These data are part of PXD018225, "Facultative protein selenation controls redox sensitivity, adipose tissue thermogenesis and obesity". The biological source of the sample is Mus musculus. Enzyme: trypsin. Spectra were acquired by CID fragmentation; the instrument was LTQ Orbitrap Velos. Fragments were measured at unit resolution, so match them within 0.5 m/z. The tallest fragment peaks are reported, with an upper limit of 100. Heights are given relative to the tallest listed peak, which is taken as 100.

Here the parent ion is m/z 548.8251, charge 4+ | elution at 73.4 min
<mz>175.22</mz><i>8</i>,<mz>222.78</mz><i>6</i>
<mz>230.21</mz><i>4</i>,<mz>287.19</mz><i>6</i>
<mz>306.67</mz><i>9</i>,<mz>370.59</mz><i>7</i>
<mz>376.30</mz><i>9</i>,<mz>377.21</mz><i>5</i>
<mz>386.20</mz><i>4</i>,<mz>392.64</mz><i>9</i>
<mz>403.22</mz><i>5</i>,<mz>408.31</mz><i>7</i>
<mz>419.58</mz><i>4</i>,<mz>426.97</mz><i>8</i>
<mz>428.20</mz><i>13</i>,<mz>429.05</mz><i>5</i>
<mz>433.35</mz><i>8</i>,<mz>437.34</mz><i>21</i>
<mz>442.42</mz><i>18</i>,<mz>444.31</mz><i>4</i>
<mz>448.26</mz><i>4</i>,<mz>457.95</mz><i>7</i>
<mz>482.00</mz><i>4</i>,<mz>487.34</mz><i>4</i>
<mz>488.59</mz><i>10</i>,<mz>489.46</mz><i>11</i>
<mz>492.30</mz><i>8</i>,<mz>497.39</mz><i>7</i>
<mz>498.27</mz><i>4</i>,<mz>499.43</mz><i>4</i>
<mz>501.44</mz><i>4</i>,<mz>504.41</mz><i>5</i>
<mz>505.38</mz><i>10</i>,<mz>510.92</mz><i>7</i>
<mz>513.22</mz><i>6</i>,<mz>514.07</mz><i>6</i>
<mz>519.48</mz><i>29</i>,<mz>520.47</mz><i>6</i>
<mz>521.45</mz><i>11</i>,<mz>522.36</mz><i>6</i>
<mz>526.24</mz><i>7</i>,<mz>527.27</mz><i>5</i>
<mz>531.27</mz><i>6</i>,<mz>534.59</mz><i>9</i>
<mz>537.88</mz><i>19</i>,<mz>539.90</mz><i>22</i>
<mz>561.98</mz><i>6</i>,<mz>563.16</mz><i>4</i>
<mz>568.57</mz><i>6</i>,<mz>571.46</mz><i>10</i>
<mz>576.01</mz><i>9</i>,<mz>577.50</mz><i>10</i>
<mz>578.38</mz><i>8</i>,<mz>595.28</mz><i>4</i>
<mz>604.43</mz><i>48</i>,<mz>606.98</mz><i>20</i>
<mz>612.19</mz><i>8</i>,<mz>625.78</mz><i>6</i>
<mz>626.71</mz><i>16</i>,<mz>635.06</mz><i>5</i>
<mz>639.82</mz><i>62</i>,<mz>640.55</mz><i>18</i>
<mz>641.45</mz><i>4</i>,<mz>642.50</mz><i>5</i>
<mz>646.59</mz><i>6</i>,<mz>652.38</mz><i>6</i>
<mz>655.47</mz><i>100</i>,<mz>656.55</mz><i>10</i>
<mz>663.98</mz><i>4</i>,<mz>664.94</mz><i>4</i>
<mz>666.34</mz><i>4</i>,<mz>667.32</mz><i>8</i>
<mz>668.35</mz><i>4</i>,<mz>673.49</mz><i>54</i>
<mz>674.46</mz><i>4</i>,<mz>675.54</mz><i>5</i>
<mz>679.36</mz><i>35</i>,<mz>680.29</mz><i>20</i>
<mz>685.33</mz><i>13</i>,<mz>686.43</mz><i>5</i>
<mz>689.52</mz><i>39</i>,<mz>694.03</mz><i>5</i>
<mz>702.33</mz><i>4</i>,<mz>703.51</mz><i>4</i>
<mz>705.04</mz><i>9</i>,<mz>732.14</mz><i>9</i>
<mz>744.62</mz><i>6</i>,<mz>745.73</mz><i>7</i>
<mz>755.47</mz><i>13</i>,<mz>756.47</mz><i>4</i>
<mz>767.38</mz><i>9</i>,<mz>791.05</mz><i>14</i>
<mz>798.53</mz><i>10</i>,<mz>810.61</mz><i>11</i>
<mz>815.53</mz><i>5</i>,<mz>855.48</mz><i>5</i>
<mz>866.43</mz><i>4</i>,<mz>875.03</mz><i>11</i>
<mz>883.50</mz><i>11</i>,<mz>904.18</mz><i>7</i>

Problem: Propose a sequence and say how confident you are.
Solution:
1. (tmt)-RPEATVPGLGAVLEELRR [0.99]

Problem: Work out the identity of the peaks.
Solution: 175.22 (y1), 444.31 (y3), 702.33 (y5), 815.53 (y6), 606.98 (y11(2+)), 655.47 (y12(2+)), 705.04 (y13(2+)), 755.47 (y14(2+)), 791.05 (y15(2+)), 306.67 (b3(2+)), 392.64 (b5(2+)), 883.50 (b6), 442.42 (b6(2+)), 519.48 (b8(2+)), 576.01 (b9(2+)), 604.43 (b10(2+)), 639.82 (b11(2+)), 689.52 (b12(2+)), 810.61 (b14(2+)), 875.03 (b15(2+)), 673.49 (b17(3+)), 685.33 (y5-17), 798.53 (y6-17), 767.38 (b5-17), 686.43 (y5-17+i)

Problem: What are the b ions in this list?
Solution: b3, b5, b6, b8, b9, b10, b11, b12, b14, b15 and b17.

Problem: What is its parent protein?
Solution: Pentraxin-related protein PTX3 (Ptx3, P48759), residues 141 to 158.

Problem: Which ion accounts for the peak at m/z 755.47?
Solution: Identity of m/z 755.47: y14(2+) - the last 14 residues (TVPGLGAVLEELRR), charge 2+.

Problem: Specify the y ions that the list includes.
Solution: y1, y3, y5, y6, y11, y12, y13, y14 and y15.